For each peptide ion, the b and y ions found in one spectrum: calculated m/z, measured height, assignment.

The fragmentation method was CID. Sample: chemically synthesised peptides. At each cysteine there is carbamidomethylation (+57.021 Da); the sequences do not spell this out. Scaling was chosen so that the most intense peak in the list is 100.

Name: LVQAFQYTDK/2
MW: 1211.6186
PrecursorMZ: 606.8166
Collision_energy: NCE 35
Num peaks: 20
213.1598 15 b2
262.1397 7 y2
341.2183 21 b3
363.1874 12 y3
401.1925 3 y6++
412.2554 16 b4
436.7111 1 y7++
500.7404 100 y8++
526.2507 27 y4
550.2745 8 y9++
559.3239 13 b5
654.3093 22 y5
687.3824 10 b6
801.3777 50 y6
850.4457 8 b7
872.4149 63 y7
951.4935 6 b8
1000.4734 79 y8
1066.5204 4 b9
1099.5419 1 y9

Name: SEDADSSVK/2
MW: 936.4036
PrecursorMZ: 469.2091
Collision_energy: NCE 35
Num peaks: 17
147.1128 2 y1
217.0819 34 b2
246.1812 2 y2
332.1089 8 b3
333.2133 3 y3
361.1718 1 y7++
403.1460 4 b4
420.2453 6 y4
425.6931 2 y8++
518.1729 3 b5
535.2722 9 y5
605.2050 1 b6
606.3093 14 y6
692.2369 1 b7
721.3363 100 y7
791.3054 3 b8
850.3788 1 y8

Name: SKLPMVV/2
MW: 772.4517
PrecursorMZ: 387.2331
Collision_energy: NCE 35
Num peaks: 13
118.0863 16 y1
216.1343 21 b2
217.1547 14 y2
279.1594 1 b5++
328.6936 40 b6++
329.2183 40 b3
348.1952 2 y3
426.2711 2 b4
445.2479 14 y4
557.3116 25 b5
558.3320 44 y5
656.3800 100 b6
686.4269 1 y6

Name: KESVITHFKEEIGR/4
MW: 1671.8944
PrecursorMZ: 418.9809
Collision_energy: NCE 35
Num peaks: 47
173.0921 1 b3++
173.1159 1 y3++
175.1190 4 y1
222.6263 1 b4++
232.1404 17 y2
237.6372 1 y4++
244.4731 1 y6+++
258.1448 2 b2
265.8168 1 b7+++
279.1683 1 b5++
293.4959 1 y7+++
329.6921 3 b6++
339.1822 45 y8+++
345.1768 15 b3
345.2245 15 y3
366.2060 8 y6++
372.8647 32 y9+++
398.2216 5 b7++
400.5522 46 b10+++
410.5594 100 y10+++
439.7402 46 y7++
443.5663 4 b11+++
443.5822 4 y11+++
444.2453 12 b4
471.7558 18 b8++
472.5929 42 y12+++
474.2671 9 y4
481.2610 3 b12+++
500.2682 2 b13+++
508.2696 80 y8++
535.8033 6 b9++
557.3293 14 b5
558.7935 50 y9++
600.3246 2 b10++
603.3097 11 y5
615.3355 26 y10++
658.3770 3 b6
664.8459 10 b11++
664.8697 10 y11++
708.3857 2 y12++
721.3879 1 b12++
731.4046 4 y6
749.8986 1 b13++
795.4359 1 b7
878.4730 4 y7
942.5043 1 b8
1015.5320 1 y8

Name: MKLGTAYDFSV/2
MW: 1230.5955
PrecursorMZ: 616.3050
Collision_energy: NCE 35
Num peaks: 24
205.1183 28 y2
260.1427 23 b2
266.1516 1 b5++
352.1867 13 y3
373.2268 10 b3
383.2018 1 b7++
430.2483 9 b4
440.7153 4 b8++
467.2137 18 y4
514.2495 8 b9++
531.2960 25 b5
550.7848 6 y10++
557.7655 42 b10++
602.3331 30 b6
630.2770 13 y5
701.3141 13 y6
765.3964 64 b7
802.3618 8 y7
859.3832 14 y8
880.4233 49 b8
972.4673 95 y9
1027.4917 100 b9
1100.5623 10 y10
1114.5238 34 b10

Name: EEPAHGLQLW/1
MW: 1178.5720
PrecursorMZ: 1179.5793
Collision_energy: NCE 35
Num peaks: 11
559.3239 1 y4
564.2413 8 b5
616.3453 1 y5
621.2627 4 b6
734.3468 23 b7
753.4042 31 y6
824.4413 1 y7
862.4053 40 b8
921.4941 77 y8
975.4894 100 b9
1050.5367 3 y9

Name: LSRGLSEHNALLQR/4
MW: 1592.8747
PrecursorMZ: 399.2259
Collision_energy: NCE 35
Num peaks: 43
152.0924 1 y2++
175.1190 1 y1
179.1159 1 b3++
201.1234 1 b2
207.6266 1 b4++
208.6344 3 y3++
264.1686 2 b5++
265.1765 1 y4++
294.1594 2 b8+++
300.6950 1 y5++
303.1775 23 y2
307.6847 1 b6++
327.5139 1 y8+++
332.1737 11 b9+++
355.8527 37 b10+++
357.7165 1 y6++
394.2193 1 y10+++
413.2264 1 y11+++
414.2459 2 b4
416.2616 41 y3
426.2459 2 y7++
431.2421 1 b12+++
440.7354 4 b8++
465.2601 5 y12+++
473.9283 1 b13+++
490.7672 2 y8++
494.2708 100 y13+++
497.7569 17 b9++
527.3300 1 b5
529.3456 10 y4
533.2755 73 b10++
534.2833 27 y9++
589.8174 41 b11++
590.8253 6 y10++
600.3828 2 y5
614.3621 1 b6
619.3360 1 y11++
646.3595 2 b12++
697.3866 1 y12++
710.3888 1 b13++
714.4257 1 y6
743.4046 1 b7
880.4636 1 b8